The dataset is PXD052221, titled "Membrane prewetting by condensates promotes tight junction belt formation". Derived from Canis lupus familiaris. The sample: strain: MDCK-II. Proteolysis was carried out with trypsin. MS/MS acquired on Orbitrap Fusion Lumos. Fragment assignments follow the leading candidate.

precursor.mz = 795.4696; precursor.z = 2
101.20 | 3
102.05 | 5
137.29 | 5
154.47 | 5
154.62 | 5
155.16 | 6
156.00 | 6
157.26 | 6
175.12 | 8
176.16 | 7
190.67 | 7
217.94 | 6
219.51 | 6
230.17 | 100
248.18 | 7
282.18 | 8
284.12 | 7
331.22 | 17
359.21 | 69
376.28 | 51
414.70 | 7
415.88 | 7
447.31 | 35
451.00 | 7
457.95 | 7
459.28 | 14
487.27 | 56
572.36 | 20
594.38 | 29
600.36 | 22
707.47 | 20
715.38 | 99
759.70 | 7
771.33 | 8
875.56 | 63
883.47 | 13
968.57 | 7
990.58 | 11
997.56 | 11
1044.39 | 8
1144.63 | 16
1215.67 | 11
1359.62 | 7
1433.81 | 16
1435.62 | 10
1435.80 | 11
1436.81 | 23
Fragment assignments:
mz,ion
376.28,y1
447.31,y2
594.38,y3
707.47,y4
875.56,y6
990.58,y7
359.21,b1
487.27,b2
600.36,b3
715.38,b4
883.47,b6
331.22,a1
459.28,a2
572.36,a3
282.18,int PAL
284.12,int DPA
102.05,imm. E
230.17,intact tag
Top candidate: [+229.1629]-EQIDPALFAK[+229.1629]
Confidence in the match: 99%
Calculated monoisotopic mass: 1588.9230 Da | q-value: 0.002 | Protein's organism: Canis lupus | Precursor neutral mass: 1588.925 Da